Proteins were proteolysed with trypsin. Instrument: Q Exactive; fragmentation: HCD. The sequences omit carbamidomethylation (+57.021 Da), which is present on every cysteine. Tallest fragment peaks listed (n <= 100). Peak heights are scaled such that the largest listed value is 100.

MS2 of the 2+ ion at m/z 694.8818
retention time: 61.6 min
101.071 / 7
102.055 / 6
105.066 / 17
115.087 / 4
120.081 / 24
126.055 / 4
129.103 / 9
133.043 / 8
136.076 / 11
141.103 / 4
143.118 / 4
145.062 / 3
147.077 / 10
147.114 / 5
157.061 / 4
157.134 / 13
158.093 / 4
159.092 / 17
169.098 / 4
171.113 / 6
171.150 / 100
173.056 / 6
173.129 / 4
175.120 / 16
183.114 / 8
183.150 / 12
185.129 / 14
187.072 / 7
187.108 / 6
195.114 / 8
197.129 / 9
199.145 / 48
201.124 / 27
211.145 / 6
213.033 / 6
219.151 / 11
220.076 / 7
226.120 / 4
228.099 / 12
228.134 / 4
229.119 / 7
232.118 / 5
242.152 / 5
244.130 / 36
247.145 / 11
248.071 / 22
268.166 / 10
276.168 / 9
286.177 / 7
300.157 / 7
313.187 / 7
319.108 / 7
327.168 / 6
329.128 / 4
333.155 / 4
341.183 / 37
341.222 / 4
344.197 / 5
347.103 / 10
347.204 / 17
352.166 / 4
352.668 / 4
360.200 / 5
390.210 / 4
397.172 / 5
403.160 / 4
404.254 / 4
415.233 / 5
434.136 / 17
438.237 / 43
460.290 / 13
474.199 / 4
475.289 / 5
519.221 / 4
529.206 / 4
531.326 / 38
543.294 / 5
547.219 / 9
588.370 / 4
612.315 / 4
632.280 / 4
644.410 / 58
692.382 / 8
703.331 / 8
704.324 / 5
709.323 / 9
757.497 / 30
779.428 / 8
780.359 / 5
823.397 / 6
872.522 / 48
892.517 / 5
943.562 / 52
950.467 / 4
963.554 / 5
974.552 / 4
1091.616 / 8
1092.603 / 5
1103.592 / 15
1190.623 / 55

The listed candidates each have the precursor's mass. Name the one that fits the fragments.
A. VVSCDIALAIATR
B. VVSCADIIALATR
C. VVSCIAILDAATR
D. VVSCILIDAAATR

Option B. The number of matched b and y ions is 11 for A, 13 for B, 8 for C and 8 for D.

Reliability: very high
Marked peaks: 175.120 is y1, 276.168 is y2, 347.204 is y3, 460.290 is y4, 531.326 is y5, 644.410 is y6, 757.497 is y7, 872.522 is y8, 943.562 is y9, 1103.592 is y10, 1190.623 is y11, 199.145 is b2, 286.177 is b3, 158.093 is y1-NH3, 543.294 is y10-H2O 2+, 268.166 is b3-H2O, 171.150 is a2, 157.134 is internal IA-CO, 169.098 is internal VS-H2O, 185.129 is internal IA, 187.072 is internal AD, 187.108 is internal VS, 201.124 is internal DI-CO, 220.076 is internal SC-CO, 229.119 is internal DI, 248.071 is internal SC, 300.157 is internal ADI, 319.108 is internal SCA, 347.103 is internal CAD, 434.136 is internal SCAD, 133.043 is Imm-C(cam)